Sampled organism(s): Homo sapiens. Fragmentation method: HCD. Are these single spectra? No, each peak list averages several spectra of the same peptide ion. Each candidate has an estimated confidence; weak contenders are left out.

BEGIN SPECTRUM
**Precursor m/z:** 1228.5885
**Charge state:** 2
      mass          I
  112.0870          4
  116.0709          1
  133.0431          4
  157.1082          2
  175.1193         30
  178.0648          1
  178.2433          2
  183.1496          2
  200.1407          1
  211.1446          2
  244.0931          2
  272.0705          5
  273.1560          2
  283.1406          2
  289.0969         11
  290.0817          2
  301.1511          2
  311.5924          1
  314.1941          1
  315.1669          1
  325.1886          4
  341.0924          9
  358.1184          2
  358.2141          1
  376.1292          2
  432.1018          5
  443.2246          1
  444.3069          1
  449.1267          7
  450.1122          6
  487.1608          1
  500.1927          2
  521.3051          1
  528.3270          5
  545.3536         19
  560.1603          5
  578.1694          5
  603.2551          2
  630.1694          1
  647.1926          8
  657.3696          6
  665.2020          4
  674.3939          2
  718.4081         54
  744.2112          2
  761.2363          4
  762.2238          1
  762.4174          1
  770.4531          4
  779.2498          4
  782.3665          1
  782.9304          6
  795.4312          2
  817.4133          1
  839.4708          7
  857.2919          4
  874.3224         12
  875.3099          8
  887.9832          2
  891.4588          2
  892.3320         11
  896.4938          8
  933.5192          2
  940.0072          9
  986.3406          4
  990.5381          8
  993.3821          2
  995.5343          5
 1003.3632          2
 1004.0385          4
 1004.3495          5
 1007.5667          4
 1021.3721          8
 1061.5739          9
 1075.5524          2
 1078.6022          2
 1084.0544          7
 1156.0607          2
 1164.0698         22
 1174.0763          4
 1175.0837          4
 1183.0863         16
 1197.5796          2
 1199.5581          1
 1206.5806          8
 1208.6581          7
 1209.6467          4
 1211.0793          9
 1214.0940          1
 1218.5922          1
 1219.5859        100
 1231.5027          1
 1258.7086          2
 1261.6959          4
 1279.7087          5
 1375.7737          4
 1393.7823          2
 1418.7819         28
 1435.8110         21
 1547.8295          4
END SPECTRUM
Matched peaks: 1219.5859 [prec-H2O++], 718.4081 [y12++], 175.1193 [y1], 1418.7819 [y12-NH3], 1164.0698 [y19++], 1435.8110 [y12], 545.3536 [y4], 874.3224 [b7-H2O], 289.0969 [int(C[Carbamidomethyl]Q)], 892.3320 [b7], 1061.5739 [y9-NH3], 940.0072 [y16++], 1021.3721 [b8], 875.3099 [b7-NH3], 990.5381 [y8-NH3], 647.1926 [b5-H2O], 896.4938 [y15++], 1084.0544 [y18++], 449.1267 [int(C[Carbamidomethyl]C[Carbamidomethyl]Q)], 839.4708 [y14++], 657.3696 [y5-NH3], 782.9304 [y13++], 450.1122 [b3], 995.5343 [y17-NH3++], 560.1603 [b4-H2O], 1004.3495 [b8-NH3], 272.0705 [b2-H2O], 528.3270 [y4-NH3], 432.1018 [b3-H2O], 578.1694 [b4], 133.0431 [immonium C(cam)], 665.2020 [b5], 1007.5667 [y8], 1547.8295 [y13-NH3], 770.4531 [y6-NH3], 1004.0385 [y17++], 761.2363 [b6-H2O], 112.0870 [immonium R-NH3], 779.2498 [b6], 183.1496 [int(PL-CO)], 1078.6022 [y9], 887.9832 [y15-NH3++], 376.1292 [int(C[Carbamidomethyl]QS)], 211.1446 [int(PL)], 674.3939 [y5], 358.1184 [int(C[Carbamidomethyl]QS-H2O)], 157.1082 [y1-H2O], 993.3821 [a8], 1003.3632 [b8-H2O], 290.0817 [b2], 933.5192 [y7-NH3], 444.3069 [y3], 358.2141 [int(PLF)], 315.1669 [int(SNL)], 762.2238 [b6-NH3], 443.2246 [int(QSNL)], 1231.5027 [b10], 314.1941 [y2-NH3]
Likeliest peptide: EC[Carbamidomethyl]C[Carbamidomethyl]QSNLEPLFAGYIETLRR
Chance of being right: 0.99
Mods: carbamidomethylation on C2 and carbamidomethylation on C3
Formula: C105H166N30O34S2
Monoisotopic mass: 2455.1624 Da
Share of listed intensity explained: 79%
Protein match: Keratin, type II cuticular Hb3 (KRT83, P78385)